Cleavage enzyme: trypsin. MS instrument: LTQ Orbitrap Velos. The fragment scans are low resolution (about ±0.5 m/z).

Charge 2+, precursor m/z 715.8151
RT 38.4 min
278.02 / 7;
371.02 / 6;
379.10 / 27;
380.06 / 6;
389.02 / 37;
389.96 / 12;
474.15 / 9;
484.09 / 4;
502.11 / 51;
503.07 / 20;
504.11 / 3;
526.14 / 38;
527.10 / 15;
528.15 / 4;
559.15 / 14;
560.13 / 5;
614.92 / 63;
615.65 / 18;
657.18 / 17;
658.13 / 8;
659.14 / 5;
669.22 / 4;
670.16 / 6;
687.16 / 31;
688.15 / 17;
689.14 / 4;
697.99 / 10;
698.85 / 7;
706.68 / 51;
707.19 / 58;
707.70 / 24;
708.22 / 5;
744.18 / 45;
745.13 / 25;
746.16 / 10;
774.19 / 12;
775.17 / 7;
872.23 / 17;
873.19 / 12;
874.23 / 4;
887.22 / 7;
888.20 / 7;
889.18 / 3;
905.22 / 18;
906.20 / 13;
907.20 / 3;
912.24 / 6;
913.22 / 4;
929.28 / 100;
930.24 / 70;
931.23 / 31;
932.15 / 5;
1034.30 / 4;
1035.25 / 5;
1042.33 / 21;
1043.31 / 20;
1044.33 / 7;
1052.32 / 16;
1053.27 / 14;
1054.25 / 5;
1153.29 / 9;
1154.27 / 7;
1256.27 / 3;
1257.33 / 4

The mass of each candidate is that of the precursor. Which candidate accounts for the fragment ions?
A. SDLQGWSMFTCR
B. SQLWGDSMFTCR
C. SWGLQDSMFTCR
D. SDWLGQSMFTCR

Result: D, SDWLGQSMFTCR. Count of matched b and y ions: 13 for A, 11 for B, 11 for C and 18 for D.

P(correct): 0.99
Peak annotations: [(278.02, "y(2)+"), (371.02, "b(3)-H2O+"), (379.10, "y(3)+"), (380.06, "y(3)+ iso1"), (389.02, "b(3)+"), (389.96, "b(3)+ iso1"), (474.15, "a(4)+"), (484.09, "b(4)-H2O+"), (502.11, "b(4)+"), (503.07, "b(4)+ iso1"), (526.14, "y(4)+"), (527.10, "y(4)+ iso1"), (559.15, "b(5)+"), (560.13, "b(5)+ iso1"), (614.92, "y(10)++"), (657.18, "y(5)+"), (658.13, "y(5)+ iso1"), (669.22, "b(6)-H2O+"), (670.16, "b(6)-NH3+"), (687.16, "b(6)+"), (688.15, "b(6)+ iso1"), (706.68, "prec-H2O++"), (744.18, "y(6)+"), (745.13, "y(6)+ iso1"), (774.19, "b(7)+"), (775.17, "b(7)+ iso1"), (872.23, "y(7)+"), (873.19, "y(7)+ iso1"), (887.22, "b(8)-H2O+"), (905.22, "b(8)+"), (906.20, "b(8)+ iso1"), (912.24, "y(8)-NH3+"), (929.28, "y(8)+"), (930.24, "y(8)+ iso1"), (1034.30, "b(9)-H2O+"), (1035.25, "b(9)-NH3+"), (1042.33, "y(9)+"), (1052.32, "b(9)+"), (1153.29, "b(10)+"), (1154.27, "b(10)+ iso1"), (1256.27, "b(11)+")]